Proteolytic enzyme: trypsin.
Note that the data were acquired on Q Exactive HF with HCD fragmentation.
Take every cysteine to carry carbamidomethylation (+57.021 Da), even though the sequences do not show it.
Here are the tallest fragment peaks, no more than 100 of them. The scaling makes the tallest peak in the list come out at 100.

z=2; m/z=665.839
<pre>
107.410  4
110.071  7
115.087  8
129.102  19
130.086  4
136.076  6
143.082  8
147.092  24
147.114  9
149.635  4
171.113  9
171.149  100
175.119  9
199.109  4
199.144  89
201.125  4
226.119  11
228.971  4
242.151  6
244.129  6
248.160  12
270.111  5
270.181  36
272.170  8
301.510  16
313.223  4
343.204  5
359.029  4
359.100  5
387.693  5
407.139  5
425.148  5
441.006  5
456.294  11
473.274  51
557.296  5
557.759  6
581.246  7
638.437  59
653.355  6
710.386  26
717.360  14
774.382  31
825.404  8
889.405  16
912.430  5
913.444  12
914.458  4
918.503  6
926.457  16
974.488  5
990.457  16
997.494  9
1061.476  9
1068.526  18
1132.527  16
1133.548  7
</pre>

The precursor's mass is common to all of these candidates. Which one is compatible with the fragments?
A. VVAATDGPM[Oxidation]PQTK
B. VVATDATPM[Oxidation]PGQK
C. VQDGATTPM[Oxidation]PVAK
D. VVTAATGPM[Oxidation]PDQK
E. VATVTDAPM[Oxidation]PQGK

A, peptide VVAATDGPM[Oxidation]PQTK. Matched b and y fragment ions: 13 for A, 8 for B, 1 for C, 4 for D and 2 for E.

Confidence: very strong, 99%
Annotation: 115.09 internal AA-CO, 129.10 y1-H2O, 130.09 y1-NH3, 143.08 internal AA, 147.11 y1, 171.11 internal VA, 171.15 a2, 199.14 b2, 226.12 internal PQ, 242.15 internal VAA, 244.13 internal AAT, 248.16 y2, 270.11 internal DGP, 270.18 b3, 387.69 y7++, 473.27 y4, 557.30 b6, 557.76 y11-H2O++, 710.39 y7-CH4SO, 717.36 y6, 774.38 y7, 825.40 y8-CH4SO, 889.41 y8, 926.46 y9-CH4SO, 990.46 y9, 997.49 y10-CH4SO, 1061.48 y10, 1068.53 y11-CH4SO, 1132.53 y11